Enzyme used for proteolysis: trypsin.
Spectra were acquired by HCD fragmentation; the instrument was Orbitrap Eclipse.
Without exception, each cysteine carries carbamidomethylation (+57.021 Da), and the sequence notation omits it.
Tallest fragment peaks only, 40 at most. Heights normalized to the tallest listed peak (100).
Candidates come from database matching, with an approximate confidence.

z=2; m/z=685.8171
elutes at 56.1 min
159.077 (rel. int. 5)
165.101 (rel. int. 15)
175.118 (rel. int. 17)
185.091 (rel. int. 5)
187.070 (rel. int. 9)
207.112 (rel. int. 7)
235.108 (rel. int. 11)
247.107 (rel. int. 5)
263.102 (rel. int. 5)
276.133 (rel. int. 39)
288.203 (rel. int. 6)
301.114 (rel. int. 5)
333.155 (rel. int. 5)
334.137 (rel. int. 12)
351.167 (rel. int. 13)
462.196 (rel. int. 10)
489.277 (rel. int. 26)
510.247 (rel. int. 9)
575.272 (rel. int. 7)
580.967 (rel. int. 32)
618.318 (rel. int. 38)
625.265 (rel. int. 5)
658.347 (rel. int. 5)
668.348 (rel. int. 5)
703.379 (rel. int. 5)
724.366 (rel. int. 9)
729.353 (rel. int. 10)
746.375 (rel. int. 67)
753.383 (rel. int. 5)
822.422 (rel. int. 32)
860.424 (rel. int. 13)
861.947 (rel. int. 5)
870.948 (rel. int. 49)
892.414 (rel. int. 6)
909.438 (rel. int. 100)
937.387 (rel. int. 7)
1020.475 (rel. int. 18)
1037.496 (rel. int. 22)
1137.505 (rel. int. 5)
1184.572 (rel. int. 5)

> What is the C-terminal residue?
Arginine, written R.

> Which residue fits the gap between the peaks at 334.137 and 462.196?
The two peaks differ by 128.059; this matches glutamine (Q), residue mass 128.059.

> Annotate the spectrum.
175.118: y1 +R
288.203: y2 +L
489.277: y4 +SN
618.318: y5 +E
746.375: y6 +Q
909.438: y7 +Y
1037.496: y8 +Q
1184.572: y9 +F
187.070: b2 +AD
334.137: b3 +F
462.196: b4 +Q
625.265: b5 +Y
729.353: y6-NH3
892.414: y7-NH3
1020.475: y8-NH3
510.247: y8-H2O++
159.077: a2
235.108: DF-CO internal
263.102: DF internal
276.133: FQ internal

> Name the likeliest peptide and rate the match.
1. ADFQYQESNLR (prob. 99%)

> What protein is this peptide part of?
Protein FAM76B (Fam76b, A0A3L7HQI8), residues 282 to 292 (not unique: other genes encoding it, 2).

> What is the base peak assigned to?
m/z 909.438 represents y7, namely the last 7 residues (YQESNLR), charge 1+.

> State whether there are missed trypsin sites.
It has none.